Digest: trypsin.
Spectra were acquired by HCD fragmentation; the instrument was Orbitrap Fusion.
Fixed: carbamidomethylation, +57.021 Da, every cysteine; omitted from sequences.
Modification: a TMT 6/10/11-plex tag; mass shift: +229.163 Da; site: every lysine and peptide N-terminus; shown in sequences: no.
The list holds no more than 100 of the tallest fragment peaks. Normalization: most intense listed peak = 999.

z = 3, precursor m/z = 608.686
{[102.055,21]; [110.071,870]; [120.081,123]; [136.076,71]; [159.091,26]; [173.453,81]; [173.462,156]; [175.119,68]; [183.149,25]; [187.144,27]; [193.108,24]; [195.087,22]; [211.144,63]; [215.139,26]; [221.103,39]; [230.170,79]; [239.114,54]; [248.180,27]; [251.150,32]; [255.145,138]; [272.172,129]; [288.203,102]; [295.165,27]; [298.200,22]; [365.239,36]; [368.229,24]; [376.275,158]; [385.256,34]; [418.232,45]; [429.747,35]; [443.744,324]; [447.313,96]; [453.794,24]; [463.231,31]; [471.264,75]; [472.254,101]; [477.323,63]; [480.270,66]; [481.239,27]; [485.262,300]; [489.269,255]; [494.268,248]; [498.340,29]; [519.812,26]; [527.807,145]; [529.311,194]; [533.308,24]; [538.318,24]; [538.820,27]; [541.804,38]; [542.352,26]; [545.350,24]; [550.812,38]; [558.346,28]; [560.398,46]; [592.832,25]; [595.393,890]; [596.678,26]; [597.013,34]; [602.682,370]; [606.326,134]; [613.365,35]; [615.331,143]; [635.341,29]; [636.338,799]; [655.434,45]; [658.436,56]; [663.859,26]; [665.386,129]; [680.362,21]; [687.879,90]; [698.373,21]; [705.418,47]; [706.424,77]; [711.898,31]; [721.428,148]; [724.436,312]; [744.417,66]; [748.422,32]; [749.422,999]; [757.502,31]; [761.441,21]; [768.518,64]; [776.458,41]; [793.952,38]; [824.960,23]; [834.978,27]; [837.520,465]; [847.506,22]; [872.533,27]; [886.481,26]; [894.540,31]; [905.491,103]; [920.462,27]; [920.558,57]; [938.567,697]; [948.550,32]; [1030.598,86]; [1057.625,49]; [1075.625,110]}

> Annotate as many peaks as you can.
y1+ +R 175.119
y2+ +P 272.172
y3+ +I 385.256
y4+ +L 498.340
y5+ +P 595.393
y5++ 298.200
y6+ +E 724.436
y7+ +L 837.520
y8+ +T 938.567
y9+ +H 1075.625
y9++ 538.318
b2+ +GM 418.232
b3+ +A 489.269
b4+ +F 636.338
b5+ +L 749.422
b6+ +H 886.481
b6++ 443.744
b7++ +T 494.268
b8++ +L 550.812
b9++ +E 615.331
b10++ +P 663.859
y2-NH3+ 255.145
y3-NH3+ 368.229
y6-H2O+ 706.424
y8-H2O+ 920.558
y9-H2O+ 1057.625
y9-H2O++ 529.311
b3-H2O+ 471.264
b7-H2O++ 485.262
b8-H2O++ 541.804
b9-H2O++ 606.326
a5+ 721.428
precursor-H2O+++ 602.682
int(PL-CO) 183.149
int(TL-CO) 187.144
int(PL) 211.144
int(TL) 215.139
int(HT-H2O) 221.103
int(HT) 239.114
int(LH) 251.150
int(HTLE) 481.239
immonium E 102.055
immonium H 110.071
immonium F 120.081
tag ion 230.170
y9++ isotope 538.820

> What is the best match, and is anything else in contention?
GMAFLHTLEPLIPR (prob. 99%)

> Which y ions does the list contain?
y1, y2, y3, y4, y5, y6, y7, y8 and y9.

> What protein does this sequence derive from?
Scaffold protein ILK (ILK, Q13418), residues 304 to 317.